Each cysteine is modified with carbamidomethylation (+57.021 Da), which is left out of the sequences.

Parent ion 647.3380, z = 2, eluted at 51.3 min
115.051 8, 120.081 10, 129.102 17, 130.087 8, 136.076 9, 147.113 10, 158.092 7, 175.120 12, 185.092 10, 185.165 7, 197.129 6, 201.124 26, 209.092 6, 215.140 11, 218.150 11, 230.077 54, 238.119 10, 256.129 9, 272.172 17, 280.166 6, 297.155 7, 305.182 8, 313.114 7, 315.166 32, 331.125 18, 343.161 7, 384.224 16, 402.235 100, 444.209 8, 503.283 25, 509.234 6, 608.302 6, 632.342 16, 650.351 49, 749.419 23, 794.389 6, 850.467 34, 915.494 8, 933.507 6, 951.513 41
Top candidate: GGDITTVFTPSAK
Match confidence: high, 99%
Monoisotopic mass: 1292.6612 Da
Explained intensity: 82%
Backbone bonds with an ion: 11 of 12
Protein match: Coagulation factor XI (F11, P03951)
Protein's organism: Homo sapiens
Observed mass: 1292.661 Da
Residues the ladder does not order: none
Fragment assignments:
ion	m/z
b2	115.051
Imm-F	120.081
y1-H2O	129.102
y1-NH3	130.087
y1	147.113
internal PS	185.092
internal IT-H2O	197.129
y2-NH3	201.124
internal IT	215.140
y2	218.150
b3	230.077
internal PSA-H2O	238.119
internal PSA	256.129
y3	305.182
a4	315.166
b4	343.161
y4-H2O	384.224
y4	402.235
b5	444.209
y5	503.283
y6-H2O	632.342
y6	650.351
y7	749.419
y8	850.467
y9-H2O	933.507
y9	951.513

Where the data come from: The sample was taken from Homo sapiens. Fragmentation | HCD.